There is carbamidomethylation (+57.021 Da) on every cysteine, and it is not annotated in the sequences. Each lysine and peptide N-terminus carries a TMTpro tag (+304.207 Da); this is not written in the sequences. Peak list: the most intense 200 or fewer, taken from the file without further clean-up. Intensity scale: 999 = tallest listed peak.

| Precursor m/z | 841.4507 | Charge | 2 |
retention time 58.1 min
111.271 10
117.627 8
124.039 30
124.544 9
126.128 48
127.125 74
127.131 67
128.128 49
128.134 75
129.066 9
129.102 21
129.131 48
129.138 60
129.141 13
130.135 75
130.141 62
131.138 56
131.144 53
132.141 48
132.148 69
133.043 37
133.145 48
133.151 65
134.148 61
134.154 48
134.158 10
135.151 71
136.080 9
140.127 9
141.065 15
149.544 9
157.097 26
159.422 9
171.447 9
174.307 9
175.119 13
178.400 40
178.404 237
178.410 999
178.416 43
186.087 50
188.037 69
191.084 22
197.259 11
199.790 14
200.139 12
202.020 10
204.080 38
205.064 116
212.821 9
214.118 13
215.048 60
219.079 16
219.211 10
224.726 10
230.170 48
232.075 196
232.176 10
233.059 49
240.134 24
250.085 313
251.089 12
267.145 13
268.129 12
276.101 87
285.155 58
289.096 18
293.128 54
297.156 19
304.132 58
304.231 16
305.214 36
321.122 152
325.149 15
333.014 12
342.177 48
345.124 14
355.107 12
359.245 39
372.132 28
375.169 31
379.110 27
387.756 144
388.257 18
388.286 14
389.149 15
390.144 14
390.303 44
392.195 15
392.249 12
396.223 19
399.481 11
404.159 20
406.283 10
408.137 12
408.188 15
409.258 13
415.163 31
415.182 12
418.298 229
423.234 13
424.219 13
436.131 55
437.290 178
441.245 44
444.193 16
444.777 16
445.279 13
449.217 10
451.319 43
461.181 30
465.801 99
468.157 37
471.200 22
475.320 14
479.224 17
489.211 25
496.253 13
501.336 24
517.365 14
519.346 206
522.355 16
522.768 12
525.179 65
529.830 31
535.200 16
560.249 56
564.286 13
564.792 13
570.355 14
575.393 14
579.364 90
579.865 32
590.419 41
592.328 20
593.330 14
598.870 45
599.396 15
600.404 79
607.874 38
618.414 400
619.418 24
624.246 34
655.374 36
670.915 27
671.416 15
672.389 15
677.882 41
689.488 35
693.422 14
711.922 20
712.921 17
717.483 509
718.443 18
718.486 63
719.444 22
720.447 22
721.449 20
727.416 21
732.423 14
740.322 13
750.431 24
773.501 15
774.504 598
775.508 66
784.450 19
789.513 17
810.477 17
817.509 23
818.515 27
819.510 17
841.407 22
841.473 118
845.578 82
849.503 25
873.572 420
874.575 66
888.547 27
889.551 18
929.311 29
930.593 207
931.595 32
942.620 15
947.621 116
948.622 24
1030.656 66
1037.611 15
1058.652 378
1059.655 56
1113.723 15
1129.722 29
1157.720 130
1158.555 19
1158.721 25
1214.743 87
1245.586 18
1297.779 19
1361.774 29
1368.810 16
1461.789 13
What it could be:
#1 ITVVGVGQVGM[+15.9949]ACA	0.99
Mods: oxidation on M11
Theoretical neutral mass: 1680.8864 Da
Matched intensity: 61%
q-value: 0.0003
Source protein: L-lactate dehydrogenase B chain (LDHB, P07195)
Location: 24-37
Protein's organism: Homo sapiens
Neutral mass: 1680.887 Da
Peptide ends: one end was not made by the enzyme
Stretches of unproven order: C13-A14
Fragment matches:
- 250.085: y2
- 321.122: y3
- 468.157: y4
- 525.179: y5
- 624.246: y6
- 418.298: b1
- 519.346: b2
- 618.414: b3
- 717.483: b4
- 774.504: b5
- 873.572: b6
- 930.593: b7
- 1058.652: b8
- 1157.720: b9
- 1214.743: b10
- 1361.774: b11
- 232.075: y2-H2O
- 404.159: y4-CH4SO
- 461.181: y5-CH4SO
- 560.249: y6-CH4SO
- 501.336: b2-H2O
- 600.404: b3-H2O
- 1297.779: b11-CH4SO
- 1368.810: b12-CH4SO
- 390.303: a1
- 590.419: a3
- 689.488: a4
- 845.578: a6
- 1030.656: a8
- 1129.722: a9
- 129.102: VG-CO internal
- 157.097: VG internal
- 186.087: GQ internal
- 191.084: M[+15.9949]A-CO internal
- 205.064: GM[+15.9949] internal
- 214.118: GVG internal
- 219.079: M[+15.9949]A internal
- 276.101: GM[+15.9949]A internal
- 285.155: VGQ internal
- 304.132: VGM[+15.9949] internal
- 342.177: GVGQ internal
- 375.169: VGM[+15.9949]A internal
- 379.110: M[+15.9949]AC internal
- 436.131: GM[+15.9949]AC internal
- 133.043: imm. C(cam)
- 305.214: intact tag
- 126.128: reporter
- 127.125: reporter
- 127.131: reporter
- 128.128: reporter
- 128.134: reporter
- 129.131: reporter
- 129.138: reporter
- 129.141: reporter
- 130.135: reporter
- 130.141: reporter
- 131.138: reporter
- 131.144: reporter
- 132.141: reporter
- 132.148: reporter
- 133.145: reporter
- 133.151: reporter
- 134.148: reporter
- 134.154: reporter
- 134.158: reporter
- 135.151: reporter
- 251.089: y2 13C
- 619.418: b3 13C
- 718.486: b4 13C
- 775.508: b5 13C
- 874.575: b6 13C
- 931.595: b7 13C
- 1059.655: b8 13C
- 1158.721: b9 13C

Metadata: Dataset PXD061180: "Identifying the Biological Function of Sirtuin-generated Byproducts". Biological source: Homo sapiens. The sample: strain: HCT116; material: cell lysate; extract: soluble fraction after 48-58 °C heat gradient; multiplexed treatments: water control, O-acetyl-ADP-ribose, ADP-ribose, nicotinamide, NAD, AMP (1 mM each). Digestion of the proteins employed trypsin. Measured on Orbitrap Fusion Lumos (HCD).